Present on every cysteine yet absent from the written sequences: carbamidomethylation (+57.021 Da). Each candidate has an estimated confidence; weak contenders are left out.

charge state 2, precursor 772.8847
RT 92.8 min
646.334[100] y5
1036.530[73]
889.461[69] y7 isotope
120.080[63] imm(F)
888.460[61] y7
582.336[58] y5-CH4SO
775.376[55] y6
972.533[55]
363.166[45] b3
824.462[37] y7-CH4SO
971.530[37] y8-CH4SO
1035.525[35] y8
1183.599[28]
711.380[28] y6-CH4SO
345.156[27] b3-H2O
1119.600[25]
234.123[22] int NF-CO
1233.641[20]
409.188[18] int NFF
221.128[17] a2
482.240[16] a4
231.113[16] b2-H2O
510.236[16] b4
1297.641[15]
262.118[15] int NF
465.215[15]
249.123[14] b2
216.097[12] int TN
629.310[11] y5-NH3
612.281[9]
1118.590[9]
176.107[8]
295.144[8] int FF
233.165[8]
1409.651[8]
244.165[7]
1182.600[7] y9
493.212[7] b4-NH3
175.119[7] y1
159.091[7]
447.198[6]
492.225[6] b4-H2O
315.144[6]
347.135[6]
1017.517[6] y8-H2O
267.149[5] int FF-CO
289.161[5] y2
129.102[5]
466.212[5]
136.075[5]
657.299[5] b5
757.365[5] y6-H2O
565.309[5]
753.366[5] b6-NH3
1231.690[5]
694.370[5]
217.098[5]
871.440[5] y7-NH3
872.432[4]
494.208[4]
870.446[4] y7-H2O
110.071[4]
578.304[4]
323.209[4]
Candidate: FTNFFLEPLM[Oxidation]NR
Posterior probability: 99%
Mass error: +3.6 ppm | Bond coverage: 8 of 11 | Protein match: Glucose-6-phosphate 1-dehydrogenase (TGME49_294200, A0A125YWK7) | Organism: Toxoplasma gondii | Residues whose order the peaks leave open: F1-T2, P8-M10

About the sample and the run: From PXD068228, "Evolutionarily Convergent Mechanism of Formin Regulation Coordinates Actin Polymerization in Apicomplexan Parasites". Taxonomy: Toxoplasma gondii ME49. The protease here was trypsin. Data were collected on Orbitrap Eclipse.